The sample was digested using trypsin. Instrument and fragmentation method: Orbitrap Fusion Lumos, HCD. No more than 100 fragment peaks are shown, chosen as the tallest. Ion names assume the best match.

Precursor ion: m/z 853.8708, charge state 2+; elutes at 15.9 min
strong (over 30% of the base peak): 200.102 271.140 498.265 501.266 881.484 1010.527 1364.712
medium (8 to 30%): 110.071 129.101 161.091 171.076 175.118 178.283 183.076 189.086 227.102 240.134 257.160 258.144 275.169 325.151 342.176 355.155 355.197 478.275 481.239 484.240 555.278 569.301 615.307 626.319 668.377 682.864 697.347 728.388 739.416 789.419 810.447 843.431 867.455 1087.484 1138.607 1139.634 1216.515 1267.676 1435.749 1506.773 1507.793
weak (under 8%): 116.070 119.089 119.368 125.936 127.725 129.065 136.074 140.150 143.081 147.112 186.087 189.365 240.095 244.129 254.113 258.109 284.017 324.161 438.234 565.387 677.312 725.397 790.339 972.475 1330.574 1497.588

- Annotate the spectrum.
  y4 (501.27), y1-H2O (129.10), y5 (615.31), y2 (275.17), y2-NH3 (258.14), y9 (1087.48), b2 (189.09), y10 (1216.52), b2-H2O (171.08), y4-NH3 (484.24), y6 (728.39), y7 (843.43), y2-H2O (257.16), a2 (161.09), y11 (1330.57), b3-H2O (258.11), y8 (972.48), y1 (147.11)

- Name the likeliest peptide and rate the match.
  - TSSTNEDEDLNPEQK (high)

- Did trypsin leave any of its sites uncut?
  Zero.